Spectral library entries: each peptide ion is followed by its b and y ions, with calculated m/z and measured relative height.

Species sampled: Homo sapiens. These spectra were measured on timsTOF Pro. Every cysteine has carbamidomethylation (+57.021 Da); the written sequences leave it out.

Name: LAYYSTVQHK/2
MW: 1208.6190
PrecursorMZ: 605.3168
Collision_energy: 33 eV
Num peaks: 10
284.1717 573 y2
348.1918 680 b3
412.2303 916 y3
511.2987 561 y4
612.3464 443 y5
699.3348 520 b6
699.3784 426 y6
862.4418 999 y7
1025.5051 296 y8
1096.5422 254 y9

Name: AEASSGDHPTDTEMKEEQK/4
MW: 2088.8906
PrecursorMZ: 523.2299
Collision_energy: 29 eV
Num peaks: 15
275.1714 578 y2
396.6996 694 y6^2
461.2209 610 y7^2
511.7448 597 y8^2
533.2566 487 y4
569.2582 590 y9^2
619.7821 688 y10^2
661.3515 720 y5
668.3085 882 y11^2
736.8380 350 y12^2
792.3920 999 y6
794.3514 435 y13^2
866.3782 539 y15^2
909.8942 694 y16^2
1335.6096 337 y11

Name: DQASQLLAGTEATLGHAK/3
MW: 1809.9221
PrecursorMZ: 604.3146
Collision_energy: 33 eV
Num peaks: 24
244.0928 502 b2
315.1299 553 b3
355.2088 125 y3
402.1619 465 b4
412.2303 999 y4
413.7245 674 y8^2
492.7591 887 y10^2
525.3143 283 y5
528.2776 488 y11^2
530.2205 302 b5
584.8196 479 y12^2
626.3621 376 y6
643.3046 432 b6
697.3992 390 y7
705.3910 562 y14^2
756.3887 316 b7
826.4418 307 y8
827.4258 279 b8
927.4894 107 y9
984.5109 256 y10
985.4949 358 b10
1055.5480 530 y11
1168.6321 135 y12
1281.7162 622 y13

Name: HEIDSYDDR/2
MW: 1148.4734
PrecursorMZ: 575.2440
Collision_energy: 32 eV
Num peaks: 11
267.1088 278 b2
290.1459 262 y2
380.1928 276 b3
495.2198 501 b4
568.2361 109 y4
655.2682 254 y5
745.3151 135 b6
770.2952 329 y6
860.3421 53 b7
883.3792 999 y7
1012.4218 209 y8

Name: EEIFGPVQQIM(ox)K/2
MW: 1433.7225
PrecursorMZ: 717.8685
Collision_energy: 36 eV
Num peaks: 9
259.0925 981 b2
372.1765 638 b3
519.2449 578 b4
535.2908 403 y4
663.3494 999 y5
859.4706 505 y7
916.4921 373 y8
1063.5604 343 y9
1176.6445 505 y10

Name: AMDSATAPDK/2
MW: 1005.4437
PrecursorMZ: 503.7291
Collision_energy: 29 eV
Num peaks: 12
262.1397 999 y2
318.1118 400 b3
359.1925 843 y3
405.1439 394 b4
430.2296 477 y4
531.2773 255 y5
602.3144 843 y6
648.2657 677 b7
689.3464 383 y7
804.3734 566 y8
860.3455 699 b9
935.4139 644 y9

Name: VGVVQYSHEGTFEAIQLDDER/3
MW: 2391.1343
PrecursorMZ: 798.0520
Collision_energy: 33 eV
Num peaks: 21
256.1656 381 b3
304.1616 999 y2
355.2340 316 b4
534.2155 395 y4
618.2988 758 y10^2
647.2995 488 y5
717.3384 632 b13^2
775.3581 511 y6
870.4468 780 b8
888.4421 465 y7
955.4318 441 y16^2
959.4792 190 y8
987.4838 367 b18^2
1019.4611 376 y17^2
1068.9952 386 y18^2
1088.5219 51 y9
1118.5294 339 y19^2
1147.0402 381 y20^2
1304.6270 362 b12
1336.6379 149 y11
1433.6696 488 b13

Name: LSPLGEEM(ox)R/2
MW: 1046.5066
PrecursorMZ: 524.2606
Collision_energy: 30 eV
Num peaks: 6
451.1969 361 y3
580.2396 305 y4
637.2610 999 y5
750.3451 232 y6
847.3978 67 y7
934.4299 289 y8

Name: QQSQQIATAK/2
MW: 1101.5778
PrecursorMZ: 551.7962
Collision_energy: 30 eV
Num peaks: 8
257.1244 698 b2
319.1976 763 y3
344.1565 827 b3
390.2347 752 y4
503.3188 709 y5
631.3774 999 y6
759.4359 999 y7
846.4680 601 y8

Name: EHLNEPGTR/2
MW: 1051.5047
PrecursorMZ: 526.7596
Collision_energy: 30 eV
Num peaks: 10
267.1088 671 b2
333.1881 301 y3
380.1928 356 b3
430.2408 438 y4
494.2358 429 b4
559.2834 575 y5
623.2784 474 b5
673.3264 666 y6
786.4105 999 y7
923.4694 812 y8